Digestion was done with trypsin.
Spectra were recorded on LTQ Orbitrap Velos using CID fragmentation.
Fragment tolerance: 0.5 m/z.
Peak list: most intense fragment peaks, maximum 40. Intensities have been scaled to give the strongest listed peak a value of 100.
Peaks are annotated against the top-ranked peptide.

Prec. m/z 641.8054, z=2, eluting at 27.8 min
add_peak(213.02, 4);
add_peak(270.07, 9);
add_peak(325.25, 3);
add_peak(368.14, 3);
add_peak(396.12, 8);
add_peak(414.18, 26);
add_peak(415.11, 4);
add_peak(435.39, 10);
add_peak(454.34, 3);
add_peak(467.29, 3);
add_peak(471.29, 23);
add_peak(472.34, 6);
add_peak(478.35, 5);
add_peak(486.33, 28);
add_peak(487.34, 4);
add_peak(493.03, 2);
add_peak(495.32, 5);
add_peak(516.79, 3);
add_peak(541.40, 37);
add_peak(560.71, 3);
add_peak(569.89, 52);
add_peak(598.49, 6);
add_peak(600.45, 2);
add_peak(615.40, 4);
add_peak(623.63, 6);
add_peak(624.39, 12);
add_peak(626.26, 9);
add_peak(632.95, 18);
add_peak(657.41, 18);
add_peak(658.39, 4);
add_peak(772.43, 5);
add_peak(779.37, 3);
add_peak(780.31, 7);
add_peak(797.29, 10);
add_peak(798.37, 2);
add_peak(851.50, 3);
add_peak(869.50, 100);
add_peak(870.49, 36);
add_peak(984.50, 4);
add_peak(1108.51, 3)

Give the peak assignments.
y2-H2O at 270.07 | b5-H2O at 396.12 | b5 at 414.18 | b5 iso1 at 415.11 | y8++ at 435.39 | y4 at 486.33 | y4 iso1 at 487.34 | y10++ at 541.40 | y11++ at 569.89 | y12++ at 598.49 | y5 at 600.45 | b7 at 626.26 | precursor-H2O++ at 632.95 | y6 at 657.41 | y6 iso1 at 658.39 | y7 at 772.43 | b9-H2O at 779.37 | b9-NH3 at 780.31 | b9 at 797.29 | b9 iso1 at 798.37 | y8-H2O at 851.50 | y8 at 869.50 | y8 iso1 at 870.49 | y9 at 984.50 | b12 at 1108.51

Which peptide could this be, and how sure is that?
1. SGGPDPDGNPTLR | 99%